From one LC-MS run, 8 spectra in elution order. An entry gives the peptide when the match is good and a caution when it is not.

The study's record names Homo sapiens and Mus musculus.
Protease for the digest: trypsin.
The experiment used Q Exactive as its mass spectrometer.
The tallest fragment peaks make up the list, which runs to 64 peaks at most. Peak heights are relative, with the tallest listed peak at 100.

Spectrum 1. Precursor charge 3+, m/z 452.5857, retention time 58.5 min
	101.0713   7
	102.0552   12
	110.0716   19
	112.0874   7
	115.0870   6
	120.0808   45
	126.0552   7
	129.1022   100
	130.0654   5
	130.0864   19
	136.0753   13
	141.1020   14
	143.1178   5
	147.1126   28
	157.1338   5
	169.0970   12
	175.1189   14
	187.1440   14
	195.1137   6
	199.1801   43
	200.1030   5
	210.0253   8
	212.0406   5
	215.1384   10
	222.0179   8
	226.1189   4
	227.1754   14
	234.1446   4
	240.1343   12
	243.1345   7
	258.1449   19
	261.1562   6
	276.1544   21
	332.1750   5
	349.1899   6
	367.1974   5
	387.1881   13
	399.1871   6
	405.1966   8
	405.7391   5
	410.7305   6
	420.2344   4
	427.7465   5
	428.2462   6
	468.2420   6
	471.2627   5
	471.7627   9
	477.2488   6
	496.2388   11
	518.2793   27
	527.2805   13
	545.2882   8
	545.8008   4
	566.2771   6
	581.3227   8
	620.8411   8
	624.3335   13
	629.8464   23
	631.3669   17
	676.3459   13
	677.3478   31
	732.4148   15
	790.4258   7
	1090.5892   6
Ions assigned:
129.1022,y1-H2O
147.1126,y1
518.2793,y4
629.8464,y11²⁺
276.1544,y2
258.1449,y2-H2O
130.0864,y1-NH3
631.3669,y5
732.4148,y6
624.3335,b6
387.1881,y3-H2O
527.2805,int PATEK
102.0552,imm. E
496.2388,b5
581.3227,y10²⁺
620.8411,y11-H2O²⁺
405.1966,y3
399.1871,int PATE
1090.5892,y9
410.7305,b8-H2O²⁺
468.2420,a5
349.1899,b4-H2O
195.1137,b2
367.1974,b4
545.8008,y9²⁺
420.2344,y11³⁺
Peptide candidates:
1. PPATEKTLLEEK (99%)
Error: +0.6 ppm
Share of listed intensity explained: 50%
Species: Homo sapiens
Measured neutral mass: 1354.735 Da

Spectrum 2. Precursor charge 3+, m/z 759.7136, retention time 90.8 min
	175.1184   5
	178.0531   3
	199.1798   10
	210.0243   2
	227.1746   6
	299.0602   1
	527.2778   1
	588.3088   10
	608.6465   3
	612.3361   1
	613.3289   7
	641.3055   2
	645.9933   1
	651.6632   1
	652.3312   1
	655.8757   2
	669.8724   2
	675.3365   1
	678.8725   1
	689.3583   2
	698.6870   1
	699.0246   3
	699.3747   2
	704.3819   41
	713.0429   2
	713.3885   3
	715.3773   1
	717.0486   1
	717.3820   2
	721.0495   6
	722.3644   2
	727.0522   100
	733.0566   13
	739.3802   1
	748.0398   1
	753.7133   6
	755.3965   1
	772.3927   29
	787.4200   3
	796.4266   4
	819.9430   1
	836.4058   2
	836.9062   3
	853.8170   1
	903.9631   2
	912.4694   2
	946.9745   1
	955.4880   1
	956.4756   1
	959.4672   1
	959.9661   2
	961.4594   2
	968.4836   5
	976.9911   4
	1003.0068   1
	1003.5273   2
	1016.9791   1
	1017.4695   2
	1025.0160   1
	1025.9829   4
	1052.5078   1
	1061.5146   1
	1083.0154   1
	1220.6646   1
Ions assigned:
727.0522,precursor-H3PO4³⁺
704.3819,b12-H3PO4²⁺
772.3927,y7
199.1798,a2
588.3088,y5
613.3289,b10²⁺
753.7133,precursor-H2O³⁺
227.1746,b2
175.1184,y1
796.4266,b14-H3PO4²⁺
976.9911,y17-H3PO4²⁺
1025.9829,y17²⁺
836.9062,b14-NH3²⁺
669.8724,b11²⁺
836.4058,b14-H2O²⁺
912.4694,y16-H3PO4²⁺
961.4594,y16²⁺
641.3055,y16³⁺
1017.4695,y17-NH3²⁺
652.3312,y11-H2O²⁺
739.3802,y12²⁺
956.4756,b8
1016.9791,y17-H2O²⁺
675.3365,y6
1003.0068,b18-H3PO4²⁺
Peptide candidates:
1. LLEGEEERLRLS[Phospho]PSPTSQR (99%)
Error: +1.2 ppm
Share of listed intensity explained: 75%
Measured neutral mass: 2276.119 Da

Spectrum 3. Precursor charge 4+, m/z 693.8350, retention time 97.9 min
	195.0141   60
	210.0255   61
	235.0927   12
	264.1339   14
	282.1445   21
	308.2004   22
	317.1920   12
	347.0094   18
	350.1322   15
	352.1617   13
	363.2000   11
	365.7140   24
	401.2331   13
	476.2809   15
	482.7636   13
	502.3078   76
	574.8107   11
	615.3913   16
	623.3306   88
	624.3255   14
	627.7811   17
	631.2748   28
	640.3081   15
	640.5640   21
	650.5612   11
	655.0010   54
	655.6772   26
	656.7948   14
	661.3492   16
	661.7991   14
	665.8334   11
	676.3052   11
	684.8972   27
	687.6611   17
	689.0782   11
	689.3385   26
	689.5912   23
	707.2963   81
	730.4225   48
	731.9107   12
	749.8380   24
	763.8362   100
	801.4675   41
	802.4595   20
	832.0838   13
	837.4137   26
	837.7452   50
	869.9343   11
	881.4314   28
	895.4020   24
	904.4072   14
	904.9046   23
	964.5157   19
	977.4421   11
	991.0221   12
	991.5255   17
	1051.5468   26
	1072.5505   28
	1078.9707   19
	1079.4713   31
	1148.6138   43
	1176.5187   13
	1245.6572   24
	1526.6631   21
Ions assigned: -
Peptide candidates: not identified
Measured neutral mass: 2771.311 Da

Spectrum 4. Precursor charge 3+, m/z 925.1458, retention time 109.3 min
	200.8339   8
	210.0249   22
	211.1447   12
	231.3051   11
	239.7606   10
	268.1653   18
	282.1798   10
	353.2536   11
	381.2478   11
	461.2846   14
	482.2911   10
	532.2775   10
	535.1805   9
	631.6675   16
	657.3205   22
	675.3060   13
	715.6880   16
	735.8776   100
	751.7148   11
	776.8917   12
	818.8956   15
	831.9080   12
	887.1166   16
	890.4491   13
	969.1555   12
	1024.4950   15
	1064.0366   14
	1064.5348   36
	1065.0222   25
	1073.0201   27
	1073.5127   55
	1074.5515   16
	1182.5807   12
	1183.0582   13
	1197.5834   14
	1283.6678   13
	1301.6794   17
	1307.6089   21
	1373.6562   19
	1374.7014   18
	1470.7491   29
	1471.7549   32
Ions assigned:
735.8776,y12²⁺
1064.5348,y18²⁺ isotope
1471.7549,y12 isotope
1470.7491,y12
657.3205,int PKNEST
268.1653,int PAV
1301.6794,b12
1064.0366,y18²⁺
461.2846,y3
1283.6678,b12-H2O
211.1447,b2
381.2478,b4
353.2536,a4
282.1798,b3
532.2775,int PAVTY
482.2911,b5
Peptide candidates:
1. IPAVTYPKNESTPPSEELELDKWK picked at isotope +2 (90%)
Share of listed intensity explained: 45%
Species: Homo sapiens
Measured neutral mass: 2772.416 Da (M+2 peak)

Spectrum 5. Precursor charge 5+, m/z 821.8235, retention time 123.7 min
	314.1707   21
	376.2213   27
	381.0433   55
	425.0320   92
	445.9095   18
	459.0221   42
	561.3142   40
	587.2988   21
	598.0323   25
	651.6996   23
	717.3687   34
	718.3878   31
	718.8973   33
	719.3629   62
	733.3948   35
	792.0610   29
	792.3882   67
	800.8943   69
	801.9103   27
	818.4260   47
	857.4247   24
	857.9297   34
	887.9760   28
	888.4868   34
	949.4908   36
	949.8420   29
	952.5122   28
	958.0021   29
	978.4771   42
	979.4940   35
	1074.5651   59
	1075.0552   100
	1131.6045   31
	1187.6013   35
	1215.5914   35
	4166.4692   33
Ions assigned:
800.8943,b14²⁺
792.3882,b14-NH3²⁺
719.3629,b13²⁺
1074.5651,y19²⁺
818.4260,y7
978.4771,b17²⁺
1215.5914,b21²⁺
857.9297,b15²⁺ isotope
1131.6045,y20²⁺
887.9760,y16²⁺
952.5122,y17²⁺
857.4247,b15²⁺
Peptide candidates:
1. QGREQNKPDSSPLYIQNPFETSLNISKNVSQSQLQK picked at isotope +2 (90%)
Share of listed intensity explained: 37%
Measured neutral mass: 4104.081 Da (M+2 peak)

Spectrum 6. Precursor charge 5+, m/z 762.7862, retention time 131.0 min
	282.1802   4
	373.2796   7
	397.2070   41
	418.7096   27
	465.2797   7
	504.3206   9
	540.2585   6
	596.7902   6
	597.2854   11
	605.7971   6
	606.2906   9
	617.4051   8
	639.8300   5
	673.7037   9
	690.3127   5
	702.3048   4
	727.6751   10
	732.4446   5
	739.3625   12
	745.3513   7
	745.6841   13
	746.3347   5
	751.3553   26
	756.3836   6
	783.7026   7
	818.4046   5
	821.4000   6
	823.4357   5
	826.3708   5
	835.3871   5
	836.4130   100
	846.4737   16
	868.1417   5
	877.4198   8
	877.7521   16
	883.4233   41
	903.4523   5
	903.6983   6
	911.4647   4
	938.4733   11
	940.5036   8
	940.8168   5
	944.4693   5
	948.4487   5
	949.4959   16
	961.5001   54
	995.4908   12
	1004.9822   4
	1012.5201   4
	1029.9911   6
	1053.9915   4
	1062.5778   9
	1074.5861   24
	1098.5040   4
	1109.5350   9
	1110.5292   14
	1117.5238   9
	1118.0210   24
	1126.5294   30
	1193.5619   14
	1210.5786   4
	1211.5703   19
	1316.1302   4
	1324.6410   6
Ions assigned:
836.4130,y8
883.4233,b24³⁺
397.2070,int PIAD
1126.5294,b20²⁺
418.7096,y8²⁺
751.3553,b20³⁺
1118.0210,b20-NH3²⁺
949.4959,y9
739.3625,y7
727.6751,b19³⁺
1117.5238,b9
1062.5778,y10
783.7026,b21³⁺
540.2585,y4
821.4000,b22³⁺
1324.6410,b24²⁺
818.4046,y8-H2O
282.1802,int API
1053.9915,b18-NH3²⁺
Peptide candidates:
1. QDLPKDC[Carbamidomethyl]FIIYQGHHGDVGAPIADVILPGAAYTEK picked at isotope +1 (90%)
Share of listed intensity explained: 49%
Species: Homo sapiens
Measured neutral mass: 3808.895 Da (M+1 peak)

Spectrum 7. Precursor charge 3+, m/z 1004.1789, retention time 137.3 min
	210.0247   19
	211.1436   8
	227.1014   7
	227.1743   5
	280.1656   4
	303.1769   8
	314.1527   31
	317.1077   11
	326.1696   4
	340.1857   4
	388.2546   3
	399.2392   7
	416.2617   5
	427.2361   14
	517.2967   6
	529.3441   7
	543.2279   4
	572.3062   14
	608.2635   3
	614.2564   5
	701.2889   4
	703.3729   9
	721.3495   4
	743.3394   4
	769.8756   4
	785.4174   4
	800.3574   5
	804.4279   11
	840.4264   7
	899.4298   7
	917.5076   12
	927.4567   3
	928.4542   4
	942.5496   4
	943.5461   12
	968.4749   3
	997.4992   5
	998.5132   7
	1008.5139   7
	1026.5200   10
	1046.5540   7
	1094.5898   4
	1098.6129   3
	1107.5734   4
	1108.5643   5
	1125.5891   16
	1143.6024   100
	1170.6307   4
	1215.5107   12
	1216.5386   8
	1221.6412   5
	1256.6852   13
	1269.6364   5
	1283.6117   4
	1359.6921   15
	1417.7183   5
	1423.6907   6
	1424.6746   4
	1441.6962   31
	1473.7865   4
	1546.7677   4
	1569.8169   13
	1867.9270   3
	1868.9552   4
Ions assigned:
1143.6024,y9
1441.6962,b14
314.1527,int PLC
1125.5891,b10
1359.6921,y11
572.3062,y9²⁺
427.2361,int PLCI
1569.8169,y13
1256.6852,y10
917.5076,y7
317.1077,int SGGD
804.4279,y6
1026.5200,b9
703.3729,y5
211.1436,int LP
227.1014,int PE
1008.5139,b9-H2O
840.4264,b7
1046.5540,y8
998.5132,precursor-NH3³⁺
1423.6907,b14-H2O
517.2967,y4
1269.6364,b12
227.1743,b2
614.2564,int PDHTY
785.4174,y13²⁺
769.8756,b15²⁺
340.1857,int IPE
721.3495,b14²⁺
928.4542,b8 isotope
1107.5734,b10-H2O
326.1696,int LPD
701.2889,int PDHTYS
927.4567,b8
388.2546,y3
1867.9270,b18
Peptide candidates:
1. LLPDHTYSVVSGGDPLCIPELTWEQLK (99%)
Error: -0.3 ppm
Share of listed intensity explained: 71%
Measured neutral mass: 3009.515 Da

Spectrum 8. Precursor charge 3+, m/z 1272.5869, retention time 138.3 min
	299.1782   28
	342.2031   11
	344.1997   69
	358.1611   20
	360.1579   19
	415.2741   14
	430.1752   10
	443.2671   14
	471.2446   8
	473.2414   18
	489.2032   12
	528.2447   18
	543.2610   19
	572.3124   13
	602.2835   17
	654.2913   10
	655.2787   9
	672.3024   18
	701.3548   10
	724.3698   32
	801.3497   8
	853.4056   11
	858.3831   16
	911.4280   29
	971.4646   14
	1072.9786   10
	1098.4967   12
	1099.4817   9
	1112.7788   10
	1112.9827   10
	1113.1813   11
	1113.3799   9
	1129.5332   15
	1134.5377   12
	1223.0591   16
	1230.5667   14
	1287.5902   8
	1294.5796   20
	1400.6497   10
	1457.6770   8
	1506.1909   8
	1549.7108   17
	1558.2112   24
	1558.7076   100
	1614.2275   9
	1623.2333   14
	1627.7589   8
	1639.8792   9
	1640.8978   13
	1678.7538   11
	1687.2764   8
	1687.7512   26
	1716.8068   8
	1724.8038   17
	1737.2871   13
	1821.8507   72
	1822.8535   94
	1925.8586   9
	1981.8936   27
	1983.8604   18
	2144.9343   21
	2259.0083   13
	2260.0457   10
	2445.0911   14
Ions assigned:
1558.7076,b13
1822.8535,y15 isotope
1821.8507,y15
344.1997,b3
724.3698,y6
911.4280,y15²⁺
1981.8936,y17
1558.2112,y26²⁺
2144.9343,y18
358.1611,int VEE
360.1579,int MVE
543.2610,int PSMNL
473.2414,int LMVE
672.3024,int PSMNLE
528.2447,y4
1724.8038,y14
1549.7108,y26-NH3²⁺
1129.5332,y9
443.2671,b4
415.2741,a4
1230.5667,y10
572.3124,b5
489.2032,int MVEE
853.4056,y7
1678.7538,y28-NH3²⁺
430.1752,int PSMN
1400.6497,y23²⁺
1072.9786,y18²⁺
701.3548,b6
1614.2275,y27-NH3²⁺
1627.7589,y13
1457.6770,y24-NH3²⁺
1687.2764,y28²⁺
Peptide candidates:
1. VLMVEEPSMNLEWLYGCPPPYHTFEEPVYMKS (99%)
Error: -1.1 ppm
Share of listed intensity explained: 67%
Species: Homo sapiens
Measured neutral mass: 3814.739 Da